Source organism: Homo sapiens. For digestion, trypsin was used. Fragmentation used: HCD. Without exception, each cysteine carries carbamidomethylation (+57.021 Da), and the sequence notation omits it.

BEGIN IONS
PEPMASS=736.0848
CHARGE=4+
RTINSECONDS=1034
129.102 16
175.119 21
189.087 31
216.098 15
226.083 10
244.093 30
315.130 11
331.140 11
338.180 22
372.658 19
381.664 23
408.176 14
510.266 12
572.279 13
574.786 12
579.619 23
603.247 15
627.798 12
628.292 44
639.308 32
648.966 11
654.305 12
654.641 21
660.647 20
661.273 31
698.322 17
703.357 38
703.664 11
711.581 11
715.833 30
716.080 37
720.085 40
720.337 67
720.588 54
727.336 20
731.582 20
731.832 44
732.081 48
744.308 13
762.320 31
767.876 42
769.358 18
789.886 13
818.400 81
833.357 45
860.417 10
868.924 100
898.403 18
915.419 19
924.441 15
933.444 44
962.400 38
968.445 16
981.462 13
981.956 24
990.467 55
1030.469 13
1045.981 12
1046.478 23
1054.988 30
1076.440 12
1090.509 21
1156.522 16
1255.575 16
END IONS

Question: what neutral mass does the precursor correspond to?
The value is 2940.310 Da, the product of (m/z − 1.00728) and 4.

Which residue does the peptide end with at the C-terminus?
Arginine, written R.

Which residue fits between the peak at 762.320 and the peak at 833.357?
With a residue mass of 71.037, alanine (A) matches the gap of 71.037.

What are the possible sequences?
RM(ox)QNDTAENETTEKEEKSESRQER
Estimated confidence: almost certain, 99%

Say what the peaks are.
ion	m/z
y1	175.12
internal-EN-28	216.10
internal-EN-18	226.08
internal-EN	244.09
internal-AEN	315.13
b5^2+	331.14
y5^2+	338.18
b6-18^2+	372.66
b6^2+	381.66
b7-18^2+	408.18
y8^2+	510.27
y9^2+	574.79
y14^3+	579.62
b10^2+	603.25
y10^2+	639.31
y16^3+	660.65
b5	661.27
b6-64	698.32
y11^2+	703.36
y17^3+	703.66
precursor-64^4+	720.09
precursor-64^4+ isotope	720.34
precursor-64^4+ 2nd isotope	720.59
y18^3+	727.34
precursor-18^4+	731.58
precursor-17^4+	731.83
precursor-17^4+ isotope	732.08
b6-18	744.31
b6	762.32
y12^2+	767.88
b7-64	769.36
y13^2+	818.40
b7	833.36
y14-17^2+	860.42
y14^2+	868.92
b8-64	898.40
y15-18^2+	924.44
y15^2+	933.44
b8	962.40
y16-18^2+	981.46
y16-17^2+	981.96
y16^2+	990.47
y17-18^2+	1045.98
y17-17^2+	1046.48
y17^2+	1054.99
b9	1076.44
y18^2+	1090.51

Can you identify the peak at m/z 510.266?
Peak m/z 510.266 -> y8^2+: the last 8 residues (KSESRQER), charge 2+.

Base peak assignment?
The ion y14^2+ accounts for m/z 868.924: the last 14 residues (TTEKEEKSESRQER), charge 2+.

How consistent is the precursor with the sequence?
Theory gives m/z 736.0852; the error is then -0.5 ppm.

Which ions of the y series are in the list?
y1, y5, y8, y9, y10, y11, y12, y13, y14, y15, y16, y17 and y18.